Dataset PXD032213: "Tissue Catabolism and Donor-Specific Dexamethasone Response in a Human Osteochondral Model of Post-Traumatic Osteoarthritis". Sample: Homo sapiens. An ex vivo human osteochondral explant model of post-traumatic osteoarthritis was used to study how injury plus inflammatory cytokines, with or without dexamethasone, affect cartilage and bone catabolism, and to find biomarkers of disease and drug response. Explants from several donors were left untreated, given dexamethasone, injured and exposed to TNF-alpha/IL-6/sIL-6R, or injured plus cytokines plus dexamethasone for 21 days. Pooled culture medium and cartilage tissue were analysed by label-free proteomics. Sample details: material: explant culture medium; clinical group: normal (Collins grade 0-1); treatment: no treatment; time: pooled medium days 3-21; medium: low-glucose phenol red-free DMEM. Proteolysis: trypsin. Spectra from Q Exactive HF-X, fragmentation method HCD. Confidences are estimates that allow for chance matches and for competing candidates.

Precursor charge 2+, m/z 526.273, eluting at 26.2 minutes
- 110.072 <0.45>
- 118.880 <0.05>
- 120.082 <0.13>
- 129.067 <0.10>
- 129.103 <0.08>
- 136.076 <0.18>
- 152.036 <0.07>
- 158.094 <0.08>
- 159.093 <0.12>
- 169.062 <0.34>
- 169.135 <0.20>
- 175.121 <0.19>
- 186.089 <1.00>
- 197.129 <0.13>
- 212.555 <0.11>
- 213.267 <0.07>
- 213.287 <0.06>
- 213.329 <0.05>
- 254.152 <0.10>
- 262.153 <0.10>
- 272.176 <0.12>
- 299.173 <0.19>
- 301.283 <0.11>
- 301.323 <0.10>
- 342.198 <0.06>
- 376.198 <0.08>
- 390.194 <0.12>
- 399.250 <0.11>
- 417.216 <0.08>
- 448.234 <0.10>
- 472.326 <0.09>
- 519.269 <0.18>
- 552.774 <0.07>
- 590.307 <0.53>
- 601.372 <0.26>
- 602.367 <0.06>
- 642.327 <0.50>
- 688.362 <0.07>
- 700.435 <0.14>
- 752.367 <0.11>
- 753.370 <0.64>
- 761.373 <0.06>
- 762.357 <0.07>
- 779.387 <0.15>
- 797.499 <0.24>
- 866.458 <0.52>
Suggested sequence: GQLYAAWSR 99%
Chemical formula: C48H70N14O13; Share of listed intensity explained: 50%; Cleavages seen: 7 of 8; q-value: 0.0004; From protein: Aggrecan core protein (ACAN, P16112); Taxon: Homo sapiens; Observed mass: 1050.531 Da; Cleavage: one end was not made by the enzyme; Order taken from the database: G1-Q2
Annotation:
y1 175.121
y2 262.153
y3 448.234
y4 519.269
y5 590.307
y6 753.370
y7 866.458
b2 186.089
b3 299.173
b2-NH3 169.062
a2 158.094
immonium Y 136.076
immonium W 159.093